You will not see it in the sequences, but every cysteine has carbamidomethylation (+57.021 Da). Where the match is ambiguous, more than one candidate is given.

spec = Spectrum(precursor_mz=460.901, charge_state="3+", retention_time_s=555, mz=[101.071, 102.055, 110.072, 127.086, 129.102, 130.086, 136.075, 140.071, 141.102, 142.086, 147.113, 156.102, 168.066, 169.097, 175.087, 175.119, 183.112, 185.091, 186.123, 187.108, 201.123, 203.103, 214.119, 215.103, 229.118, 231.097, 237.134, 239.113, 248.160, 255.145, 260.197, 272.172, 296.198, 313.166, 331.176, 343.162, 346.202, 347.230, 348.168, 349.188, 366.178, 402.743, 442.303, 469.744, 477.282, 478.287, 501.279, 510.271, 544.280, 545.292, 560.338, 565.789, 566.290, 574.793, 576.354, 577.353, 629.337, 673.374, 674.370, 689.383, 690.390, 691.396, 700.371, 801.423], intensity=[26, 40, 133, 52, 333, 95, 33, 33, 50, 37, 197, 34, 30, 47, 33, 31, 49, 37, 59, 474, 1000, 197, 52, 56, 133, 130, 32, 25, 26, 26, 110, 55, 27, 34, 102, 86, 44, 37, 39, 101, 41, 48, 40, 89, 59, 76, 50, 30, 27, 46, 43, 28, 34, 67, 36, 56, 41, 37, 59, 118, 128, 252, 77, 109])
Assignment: DVEVHTAQTQPR
ID confidence: 98%
Molecular formula: C57H93N19O21
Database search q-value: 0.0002
Observed mass: 1379.681 Da
Specificity: one end was not made by the enzyme
Stretches of unproven order: D1-V2, E3-V4, T9-Q10
Peak annotations: {"immonium Q": 101.071, "immonium E": 102.055, "immonium H": 110.072, "y_1": 175.119, "a_2": 187.108, "b_2": 215.103, "y_2-NH3": 255.145, "y_2": 272.172, "internal EVH-H2O": 348.168, "internal EVH": 366.178, "y_8++": 469.744, "y_4": 501.279, "y_9-H2O++": 510.271, "y_10-H2O++": 574.793, "y_5": 629.337, "y_6": 700.371, "y_7": 801.423}

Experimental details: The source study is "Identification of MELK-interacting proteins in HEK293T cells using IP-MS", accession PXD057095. Taxonomy: Homo sapiens. The study looks for actin-binding proteins that interact with the kinase MELK, which supports coronavirus infection by stabilising the actin cytoskeleton. HEK293T cells were transfected with FLAG-tagged MELK or an empty vector, and anti-FLAG co-immunoprecipitates were identified by mass spectrometry. Recorded for this sample: strain: HEK293T; material: cell lysate; extract: anti-FLAG immunoprecipitate, 3×FLAG peptide eluate; time: 48 h after transfection. The proteins were cleaved with trypsin. Acquisition: HCD on Q Exactive HF.